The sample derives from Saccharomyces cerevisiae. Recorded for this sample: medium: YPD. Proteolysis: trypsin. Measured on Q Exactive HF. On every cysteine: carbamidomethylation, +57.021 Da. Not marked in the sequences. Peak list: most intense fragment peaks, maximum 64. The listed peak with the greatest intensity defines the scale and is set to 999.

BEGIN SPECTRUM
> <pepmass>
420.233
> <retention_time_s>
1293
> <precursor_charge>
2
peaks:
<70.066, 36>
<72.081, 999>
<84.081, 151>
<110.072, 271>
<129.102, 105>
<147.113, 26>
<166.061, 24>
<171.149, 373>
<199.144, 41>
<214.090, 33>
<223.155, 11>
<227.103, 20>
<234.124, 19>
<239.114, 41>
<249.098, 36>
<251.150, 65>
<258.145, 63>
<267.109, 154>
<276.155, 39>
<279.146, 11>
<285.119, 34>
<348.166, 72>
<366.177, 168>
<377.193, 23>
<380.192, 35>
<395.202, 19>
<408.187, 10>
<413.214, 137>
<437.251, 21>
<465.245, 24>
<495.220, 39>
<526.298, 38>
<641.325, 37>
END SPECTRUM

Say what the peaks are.
147.11 y1, 276.16 y2, 413.21 y3, 526.30 y4, 641.33 y5, 199.14 b2, 129.10 y1-H2O, 258.15 y2-H2O, 395.20 y3-H2O, 171.15 a2, 223.16 internal-IH-CO, 239.11 internal-HE-CO, 249.10 internal-HE-H2O, 251.15 internal-IH, 267.11 internal-HE, 366.18 internal-DIH, 380.19 internal-IHE, 465.25 internal-VDIH, 495.22 internal-DIHE, 72.08 immonium V, 84.08 immonium K-NH3, 110.07 immonium H

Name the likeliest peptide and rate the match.
VVDIHEK
Confidence: firm
Other contenders: nothing close